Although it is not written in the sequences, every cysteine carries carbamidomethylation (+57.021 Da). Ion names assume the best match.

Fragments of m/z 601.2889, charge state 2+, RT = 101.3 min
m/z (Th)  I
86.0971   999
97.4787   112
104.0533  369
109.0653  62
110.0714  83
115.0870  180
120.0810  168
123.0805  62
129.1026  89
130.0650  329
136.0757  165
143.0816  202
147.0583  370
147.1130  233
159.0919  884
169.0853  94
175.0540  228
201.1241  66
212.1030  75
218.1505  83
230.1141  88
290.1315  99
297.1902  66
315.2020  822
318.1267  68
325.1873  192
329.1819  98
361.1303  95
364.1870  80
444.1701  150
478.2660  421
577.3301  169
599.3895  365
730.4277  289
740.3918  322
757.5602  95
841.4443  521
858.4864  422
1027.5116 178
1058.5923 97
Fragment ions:
- 147.1130: y1+ +K
- 218.1505: y2+ +A
- 315.2020: y3+ +P
- 478.2660: y4+ +Y
- 577.3301: y5+ +V
- 740.3918: y6+ +Y
- 841.4443: y7+ +T
- 1027.5116: y8+ +W
- 175.0540: b1+ +[Carbamyl]-M
- 361.1303: b2+ +W
- 129.1026: y1-H2O+
- 201.1241: y2-NH3+
- 297.1902: y3-H2O+
- 444.1701: b3-H2O+
- 147.0583: a1+
- 364.1870: internal TYV
- 104.0533: imm M
- 136.0757: imm Y
- 159.0919: imm W
Candidate sequences: {"[Carbamyl]-MWTYVYPAK": "secure, 99%"}
Modifications: carbamylation on the N-terminus | Monoisotopic mass: 1200.5638 Da | Precursor mass error: -0.4 ppm | Share of listed intensity explained: 56% | Bond coverage: 8 of 8 | Source protein: Zinc finger protein 609 (ZNF609, O15014) | Observed mass: 1200.563 Da

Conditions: Taxonomy: Homo sapiens. Conditions of this sample: strain: U2OS; extract: His10-SUMO-2 conjugate purification (denaturing). Enzyme: trypsin. The fragments were produced by HCD.